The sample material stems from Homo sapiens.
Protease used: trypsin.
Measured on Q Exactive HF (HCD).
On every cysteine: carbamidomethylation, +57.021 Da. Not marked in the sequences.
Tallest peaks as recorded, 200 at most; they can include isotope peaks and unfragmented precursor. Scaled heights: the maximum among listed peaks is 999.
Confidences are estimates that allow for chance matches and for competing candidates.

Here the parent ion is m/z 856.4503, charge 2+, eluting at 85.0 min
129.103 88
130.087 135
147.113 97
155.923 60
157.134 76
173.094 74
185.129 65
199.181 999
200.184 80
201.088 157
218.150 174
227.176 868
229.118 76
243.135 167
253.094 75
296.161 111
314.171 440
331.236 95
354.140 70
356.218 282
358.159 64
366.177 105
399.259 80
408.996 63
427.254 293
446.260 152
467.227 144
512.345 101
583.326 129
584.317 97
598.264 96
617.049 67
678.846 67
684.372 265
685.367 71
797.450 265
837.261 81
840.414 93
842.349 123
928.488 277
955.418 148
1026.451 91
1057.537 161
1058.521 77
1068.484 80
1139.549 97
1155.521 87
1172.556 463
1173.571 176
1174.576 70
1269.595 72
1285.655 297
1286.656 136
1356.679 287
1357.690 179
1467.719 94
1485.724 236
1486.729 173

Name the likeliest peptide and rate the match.
LLEALDEMLTHDIAK (very strong, 99%)

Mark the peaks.
ion	m/z
a2	199.181
b2	227.176
y10	1172.556
internal-LEA	314.171
y11	1285.655
b4	427.254
y12	1356.679
b3	356.218
y8	928.488
y7	797.450
y6	684.372
y13	1485.724
y12 M+1	1357.690
y2	218.150
y13 M+1	1486.729
internal-LE	243.135
y9	1057.537
internal-EA	201.088
y4	446.260
internal-LTHD	467.227
y11 M+1	1286.656
y1-NH3	130.087
y5	583.326
internal-LEA-H2O	296.161
internal-HDI	366.177
y1	147.113
y3	331.236
y13-H2O	1467.719
y1-H2O	129.103
y10-NH3	1155.521
a4	399.259
a2 M+1	200.184
internal-AL-CO	157.134
internal-LD	229.118
internal-HD	253.094
internal-EA-CO	173.094
internal-THD	354.140
y12 2+	678.846
internal-AL	185.129
internal-LDE	358.159

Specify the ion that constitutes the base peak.
You are looking at a2 at m/z 199.181, which corresponds to the first 2 residues (LL), charge 1+, minus CO.